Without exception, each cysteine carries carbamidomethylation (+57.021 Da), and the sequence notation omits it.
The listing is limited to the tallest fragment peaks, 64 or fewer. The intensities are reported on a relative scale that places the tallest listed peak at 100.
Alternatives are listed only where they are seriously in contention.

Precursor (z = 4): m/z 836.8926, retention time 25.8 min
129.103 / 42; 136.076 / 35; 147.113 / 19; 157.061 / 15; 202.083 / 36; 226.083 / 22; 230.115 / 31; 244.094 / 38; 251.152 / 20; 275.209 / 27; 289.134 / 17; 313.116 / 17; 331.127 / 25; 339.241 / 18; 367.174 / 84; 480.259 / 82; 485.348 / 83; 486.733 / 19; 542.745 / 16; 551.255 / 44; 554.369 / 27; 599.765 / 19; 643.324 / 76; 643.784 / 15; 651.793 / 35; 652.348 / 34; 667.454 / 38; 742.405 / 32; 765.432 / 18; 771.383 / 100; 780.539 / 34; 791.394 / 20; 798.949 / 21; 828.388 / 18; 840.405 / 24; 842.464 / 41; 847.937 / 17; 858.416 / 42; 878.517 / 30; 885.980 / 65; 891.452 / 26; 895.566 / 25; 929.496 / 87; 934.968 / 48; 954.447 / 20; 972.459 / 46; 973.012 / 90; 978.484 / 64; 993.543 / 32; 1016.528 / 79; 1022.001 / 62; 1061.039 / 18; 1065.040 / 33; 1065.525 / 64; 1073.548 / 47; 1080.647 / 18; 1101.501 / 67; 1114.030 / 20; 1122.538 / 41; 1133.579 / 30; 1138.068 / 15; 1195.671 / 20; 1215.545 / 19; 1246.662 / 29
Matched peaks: 147.11 y1+, 275.21 y2+, 485.35 y4+, 652.35 y5+, 765.43 y6+, 878.52 y7+, 993.54 y8+, 791.39 y13++, 847.94 y14++, 891.45 y15++, 934.97 y16++, 978.48 y17++, 1022.00 y18++, 1065.53 y19++, 1122.54 y20++, 230.12 b2+, 367.17 b3+, 480.26 b4+, 643.32 b5+, 771.38 b6+, 858.42 b7+, 972.46 b8+, 486.73 b8++, 1101.50 b9+, 551.26 b9++, 1215.55 b10+, 651.79 b11++, 129.10 y1-H2O+, 554.37 y5-H3PO4+, 667.45 y6-H3PO4+, 780.54 y7-H3PO4+, 895.57 y8-H3PO4+, 1080.65 y10-H3PO4+, 1195.67 y11-H3PO4+, 742.41 y13-H3PO4++, 798.95 y14-H3PO4++, 842.46 y15-H3PO4++, 885.98 y16-H3PO4++, 929.50 y17-H3PO4++, 973.01 y18-H3PO4++, 1016.53 y19-H3PO4++, 1073.55 y20-H3PO4++, 1114.03 y20-NH3++, 1138.07 y21-H3PO4++, 840.41 b7-H2O+, 954.45 b8-H2O+, 542.75 b9-NH3++, 599.77 b10-NH3++, 202.08 internal-SN, 226.08 internal-NE-H2O, 244.09 internal-NE, 251.15 internal-HL, 289.13 internal-CK, 313.12 internal-SNE-H2O, 331.13 internal-SNE, 339.24 internal-PLK, 136.08 imm. Y
Peptide: TQHLYQSNENSSSSSICKDNADLLS[Phospho]PLKK
Match confidence: 99%
Molecular formula: C136H223N40O54PS | Calculated mass: 3343.5392 Da | Mass error: +0.6 ppm | Bonds covered: 22 of 28 | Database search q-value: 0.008 | Protein match: Histone-lysine N-methyltransferase SETD5 (SETD5, Q9C0A6) | Protein positions: 805-833 | Protein's organism: Homo sapiens | Precursor neutral mass: 3343.541 Da | Order taken from the database: T1-Q2, C17-A21, P26-L27

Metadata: Taxon: Homo sapiens. The protease here was trypsin. Fragment spectra were generated by HCD and measured on Orbitrap Fusion Lumos.